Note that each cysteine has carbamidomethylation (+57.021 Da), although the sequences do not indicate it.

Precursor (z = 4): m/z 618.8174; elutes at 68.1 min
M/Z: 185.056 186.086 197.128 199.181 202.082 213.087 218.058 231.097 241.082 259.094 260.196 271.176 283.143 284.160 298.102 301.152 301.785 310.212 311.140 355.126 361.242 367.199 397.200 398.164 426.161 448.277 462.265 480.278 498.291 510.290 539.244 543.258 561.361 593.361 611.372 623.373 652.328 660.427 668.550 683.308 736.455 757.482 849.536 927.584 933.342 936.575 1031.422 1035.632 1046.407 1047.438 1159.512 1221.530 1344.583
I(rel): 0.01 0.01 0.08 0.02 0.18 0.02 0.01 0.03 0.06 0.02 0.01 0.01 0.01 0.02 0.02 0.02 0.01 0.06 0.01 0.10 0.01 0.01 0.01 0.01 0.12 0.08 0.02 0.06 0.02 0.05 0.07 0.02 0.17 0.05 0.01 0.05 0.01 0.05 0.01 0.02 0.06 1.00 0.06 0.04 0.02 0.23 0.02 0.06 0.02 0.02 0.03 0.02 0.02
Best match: EEGGALLYHEASCGAGLPVISTIK - 0.90
Calculated mass: 2471.2366 Da
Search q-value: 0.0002
Source protein: Homoserine dehydrogenase (SMACR_06351, A0A8S8ZYU5)
Protein's organism: Sordaria macrospora
Precursor neutral mass: 2471.240 Da
Order not shown by the fragments: G3-A15, G16-L17, I23-K24
Ion assignments: 186.086 internal-GGA | 197.128 internal-PV | 218.058 internal-CG | 231.097 a2 | 241.082 b2-H2O | 259.094 b2 | 260.196 y2 | 298.102 b3-H2O | 310.212 internal-LPV | 355.126 b4-H2O | 361.242 y3 | 426.161 b5-H2O | 448.277 y4 | 498.291 internal-PVIST | 539.244 b6-H2O | 543.258 internal-LYHE | 561.361 y5 | 611.372 internal-PVISTI | 652.328 b7-H2O | 660.427 y6 | 757.482 y7 | 927.584 y9
Further peaks fit a co-eluting peptide: SNVSLLLLSYK [z=2] - 202.082 b2 | 301.152 b3 | 510.290 y4 | 623.373 y5 | 736.455 y6 | 936.575 y8

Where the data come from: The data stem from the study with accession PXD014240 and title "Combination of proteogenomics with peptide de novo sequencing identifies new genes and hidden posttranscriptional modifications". The sample analysed here came from Sordaria macrospora. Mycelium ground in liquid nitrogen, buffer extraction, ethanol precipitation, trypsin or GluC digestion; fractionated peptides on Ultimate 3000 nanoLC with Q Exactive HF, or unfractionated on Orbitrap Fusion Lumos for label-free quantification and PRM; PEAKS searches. Conditions of this sample: strain: R19027 (wild type); genotype: wild type; genome: PRJNA391581; material: mycelium; time: 7 days; medium: BMM liquid medium; method: trypsin digestion, pH 8. The peptides result from digestion with trypsin.